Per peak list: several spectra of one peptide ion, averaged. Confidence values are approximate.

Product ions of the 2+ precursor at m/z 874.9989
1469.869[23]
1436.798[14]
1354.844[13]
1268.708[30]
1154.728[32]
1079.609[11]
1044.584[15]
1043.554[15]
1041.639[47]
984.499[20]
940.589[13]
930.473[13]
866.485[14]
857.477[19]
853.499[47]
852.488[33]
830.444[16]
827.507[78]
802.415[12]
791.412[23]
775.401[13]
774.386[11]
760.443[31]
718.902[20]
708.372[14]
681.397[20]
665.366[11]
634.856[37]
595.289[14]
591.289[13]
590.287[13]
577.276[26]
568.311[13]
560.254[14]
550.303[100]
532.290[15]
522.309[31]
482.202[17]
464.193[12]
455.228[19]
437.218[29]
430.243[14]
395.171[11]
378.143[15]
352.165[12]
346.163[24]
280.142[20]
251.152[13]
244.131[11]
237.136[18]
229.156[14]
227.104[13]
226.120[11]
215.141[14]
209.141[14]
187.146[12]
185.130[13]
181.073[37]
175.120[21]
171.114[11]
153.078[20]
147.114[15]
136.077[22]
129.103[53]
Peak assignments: y1 147.11; y7 827.51; y8 940.59; y9 1041.64; y10 1154.73; y12 1354.84; y13 1469.87; b1 181.07; b2 280.14; b3 395.17; b4 482.20; b5 595.29; b6 708.37; y1-H2O 129.10; b4-H2O 464.19; b5-H2O 577.28; b7-H2O 791.41; a1 153.08; precursor-NH3++ 866.49; int(PNDK) 455.23; int(PNDKL) 568.31; int(PNDKLL) 681.40
Likeliest peptide: [Carbamyl]-HVDSLITIPNDKLLK
Assignment confidence: confident, 99%
Other candidates: none in contention
Formula: C78H133N21O24 | Calculated monoisotopic mass: 1747.9832 Da | Bonds covered: 9 of 14 | Source protein: Cell division protein FtsZ (ftsZ, P0A9A6) | Location: 156-170 | Organism: Escherichia coli | Order not shown by the fragments: P9-L14

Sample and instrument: This one is from Escherichia coli. The fragmentation method was HCD.